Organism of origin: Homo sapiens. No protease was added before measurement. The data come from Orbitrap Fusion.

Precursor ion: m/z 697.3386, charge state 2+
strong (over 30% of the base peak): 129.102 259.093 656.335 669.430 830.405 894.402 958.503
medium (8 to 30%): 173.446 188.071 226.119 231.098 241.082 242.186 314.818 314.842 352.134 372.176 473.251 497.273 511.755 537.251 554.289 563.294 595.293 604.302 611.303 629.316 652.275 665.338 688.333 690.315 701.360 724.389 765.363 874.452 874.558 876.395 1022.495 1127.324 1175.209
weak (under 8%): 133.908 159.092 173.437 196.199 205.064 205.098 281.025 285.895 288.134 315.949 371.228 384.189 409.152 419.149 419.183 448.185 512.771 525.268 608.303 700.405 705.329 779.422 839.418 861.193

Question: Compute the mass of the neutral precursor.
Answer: Neutral mass = 2 × (m/z − 1.00728) = 1392.663 Da.

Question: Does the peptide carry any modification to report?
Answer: Yes, record oxidation on M10.

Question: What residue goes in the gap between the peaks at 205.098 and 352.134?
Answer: The difference is 147.036, which corresponds to methionine (M) with oxidation, residue mass 147.035.

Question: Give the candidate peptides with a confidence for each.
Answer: EELKEIDKGM[Oxidation]W - high

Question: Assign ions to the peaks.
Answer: immonium W (159.09), y1 (205.10), a2 (231.10), b2-H2O (241.08), b2 (259.09), y2-CH4SO (288.13), y2 (352.13), int ELK (371.23), b3 (372.18), y3 (409.15), int DKGM[Oxidation] (448.19), y4-CH4SO (473.25), y8^2+ (511.76), b9-H2O^2+ (512.77), y4 (537.25), b10^2+ (595.29), b5-H2O (611.30), b5 (629.32), y5 (652.28), prec-CH4SO^2+ (665.34), prec-H2O^2+ (688.33), y6-CH4SO (701.36), b6-H2O (724.39), y6 (765.36), y7-CH4SO (830.41), b7-H2O (839.42), y7-H2O (876.40), y7 (894.40), y8-CH4SO (958.50), y8 (1022.50)

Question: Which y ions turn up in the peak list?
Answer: y1, y2, y3, y4, y5, y6, y7 and y8.

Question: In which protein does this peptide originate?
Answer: Ubiquinol-cytochrome c reductase complex assembly factor 2 (UQCC2, Q9BRT2), residues 98 to 108.

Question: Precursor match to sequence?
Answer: The expected m/z is 697.3370, making the error +2.2 ppm.